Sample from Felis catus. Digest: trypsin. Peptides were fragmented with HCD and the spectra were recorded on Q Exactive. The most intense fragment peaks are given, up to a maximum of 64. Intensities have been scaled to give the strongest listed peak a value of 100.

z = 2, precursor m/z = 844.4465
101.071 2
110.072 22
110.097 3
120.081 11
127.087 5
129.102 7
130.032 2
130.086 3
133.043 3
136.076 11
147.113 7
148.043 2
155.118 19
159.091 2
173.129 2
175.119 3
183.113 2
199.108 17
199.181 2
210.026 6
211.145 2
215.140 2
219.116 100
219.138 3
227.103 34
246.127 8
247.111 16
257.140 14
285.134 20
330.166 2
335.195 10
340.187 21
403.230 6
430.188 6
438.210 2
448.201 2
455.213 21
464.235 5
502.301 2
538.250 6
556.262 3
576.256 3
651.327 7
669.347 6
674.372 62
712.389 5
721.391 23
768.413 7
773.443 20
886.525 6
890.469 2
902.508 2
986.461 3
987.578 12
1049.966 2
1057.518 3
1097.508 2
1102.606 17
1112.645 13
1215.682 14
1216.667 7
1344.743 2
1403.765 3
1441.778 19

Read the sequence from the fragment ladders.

A precursor at m/z 844.4465 with charge 2+ means a neutral mass of 1686.878 Da.

y ladder as read from the C-terminus, with water plus a proton (19.018) as the base:
y1 147.113: +128.095 = K
y3 335.195: +188.082 = perhaps S + T (order unknown)
y4 464.235: +129.040 = E
y6 674.372: +210.137 = perhaps L/I + P (order unknown)
y7 773.443: +99.071 = V
y8 886.525: +113.082 = L/I
y9 987.578: +101.053 = T
y10 1102.606: +115.028 = D
y11 1215.682: +113.076 = L/I
y12 1344.743: +129.061 = E
y13 1441.778: +97.035 = P
MH+ exceeds the last y ion by 246.11, corresponding to perhaps M(+15.99) + V (order unknown)

Together the steps give [gap 246.11]PELDTLV[gap 210.137]E[gap 188.082]K, with each open stretch written as its mass. L stands for leucine or isoleucine, which have the same mass.

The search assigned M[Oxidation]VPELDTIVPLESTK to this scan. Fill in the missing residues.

246.11 = M[Oxidation]V (calculated 246.104)
210.137 = PL (calculated 210.137)
188.082 = ST (calculated 188.080)
The peptide's calculated mass is 1686.875 Da.

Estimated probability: 99%
Matched peaks:
219.116 a2
674.372 y6
227.103 int. PE
721.391 y13++
455.213 int. PELD
340.187 int. PEL
773.443 y7
1441.778 y13
1102.606 y10
199.108 int. PE-CO
247.111 b2
1215.682 y11
987.578 y9
335.195 y3
129.102 y1-H2O
147.113 y1
886.525 y8
669.347 int. PELDTI
712.389 y13-H2O++
464.235 y4
556.262 int. PELDT
130.086 y1-NH3
211.145 int. PL
215.140 int. TI
330.166 int. LDT
1344.743 y12
183.113 b2-CH4SO